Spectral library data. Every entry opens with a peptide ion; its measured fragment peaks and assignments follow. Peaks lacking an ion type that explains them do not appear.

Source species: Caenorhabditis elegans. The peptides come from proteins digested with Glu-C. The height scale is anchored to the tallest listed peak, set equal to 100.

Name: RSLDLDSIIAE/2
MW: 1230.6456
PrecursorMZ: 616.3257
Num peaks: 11
442.23 2 b8-NH3++
700.36 5 b6
769.39 14 b7-H2O
787.40 29 b7
872.49 9 a8
882.47 17 b8-H2O
900.48 100 b8
985.57 4 a9
995.55 3 b9-H2O
1013.56 68 b9
1084.60 24 b10
Reliability: near certain